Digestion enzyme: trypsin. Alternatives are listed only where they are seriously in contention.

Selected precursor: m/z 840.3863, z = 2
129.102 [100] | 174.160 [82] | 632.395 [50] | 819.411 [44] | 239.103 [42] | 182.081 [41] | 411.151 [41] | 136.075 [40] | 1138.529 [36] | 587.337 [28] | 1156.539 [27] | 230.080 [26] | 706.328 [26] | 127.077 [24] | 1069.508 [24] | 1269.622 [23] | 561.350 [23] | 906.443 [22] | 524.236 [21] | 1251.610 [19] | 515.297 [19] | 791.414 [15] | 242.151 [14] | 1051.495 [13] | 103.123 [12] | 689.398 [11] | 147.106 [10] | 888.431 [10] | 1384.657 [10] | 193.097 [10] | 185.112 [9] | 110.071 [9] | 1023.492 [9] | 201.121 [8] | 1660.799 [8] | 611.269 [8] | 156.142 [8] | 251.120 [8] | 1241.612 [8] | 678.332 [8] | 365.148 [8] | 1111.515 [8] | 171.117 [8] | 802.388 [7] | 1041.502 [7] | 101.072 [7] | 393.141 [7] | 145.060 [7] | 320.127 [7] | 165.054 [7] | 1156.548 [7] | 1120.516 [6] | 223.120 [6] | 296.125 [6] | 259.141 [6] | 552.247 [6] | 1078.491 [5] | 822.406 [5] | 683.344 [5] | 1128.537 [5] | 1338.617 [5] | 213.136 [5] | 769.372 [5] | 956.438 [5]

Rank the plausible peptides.
GPSQAQHISYSLDGGY
Estimated probability: 98%

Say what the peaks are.
182.081 = y1, 239.103 = y2, 296.125 = y3, 411.151 = y4, 524.236 = y5, 611.269 = y6, 1111.515 = y10, 706.328 = b7, 819.411 = b8, 906.443 = b9, 1069.508 = b10, 1156.539 = b11, 1269.622 = b12, 1384.657 = b13, 393.141 = y4-H2O, 956.438 = y9-H2O, 552.247 = b6-NH3, 802.388 = b8-NH3, 888.431 = b9-H2O, 1051.495 = b10-H2O, 1138.529 = b11-H2O, 1251.610 = b12-H2O, 678.332 = a7, 791.414 = a8, 1128.537 = a11, 230.080 = DGG internal, 101.072 = immonium Q, 110.071 = immonium H, 136.075 = immonium Y

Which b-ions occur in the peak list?
b7, b8, b9, b10, b11, b12 and b13.

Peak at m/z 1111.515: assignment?
What appears at m/z 1111.515 is y10, namely the last 10 residues (HISYSLDGGY), charge 1+.

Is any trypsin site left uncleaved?
Zero.